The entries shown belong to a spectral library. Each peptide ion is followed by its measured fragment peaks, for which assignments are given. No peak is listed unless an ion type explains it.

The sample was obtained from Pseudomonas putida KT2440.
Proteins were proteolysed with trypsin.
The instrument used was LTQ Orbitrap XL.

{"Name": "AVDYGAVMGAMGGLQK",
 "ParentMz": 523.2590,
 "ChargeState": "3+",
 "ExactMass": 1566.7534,
 "data": [[129.10, 34, "y1-H2O"], [130.09, 5, "y1-NH3"], [136.08, 41, "Y immonium"], [143.12, 91, "a2"], [147.11, 19, "y1"], [171.11, 35, "b2"], [228.13, 19, "GAV internal"], [258.14, 9, "a3"], [275.17, 5, "y2"], [286.14, 5, "b3"], [292.13, 25, "YGA internal"], [336.12, 27, "DYG internal"], [407.16, 22, "DYGA internal"], [502.30, 85, "y5"], [506.22, 9, "b5"], [577.26, 33, "b6"], [633.34, 54, "y6"], [676.33, 10, "b7"], [704.37, 10, "y7"], [761.40, 100, "y8"], [892.44, 38, "y9"]]}
P(correct): 99%

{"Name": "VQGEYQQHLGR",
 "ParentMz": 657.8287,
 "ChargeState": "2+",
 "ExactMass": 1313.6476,
 "data": [[110.07, 13, "H immonium"], [175.12, 3, "y1"], [211.11, 17, "b2-NH3"], [228.13, 46, "b2"], [232.14, 31, "y2"], [345.22, 14, "y3"], [482.28, 10, "y4"], [544.27, 9, "y9++"], [599.29, 22, "y10-H2O++"], [599.79, 37, "y10-NH3++"], [608.29, 7, "y10++"], [610.34, 7, "y5"], [738.40, 14, "y6"], [901.46, 23, "y7"], [1087.53, 100, "y9"]]}
P(correct): 99%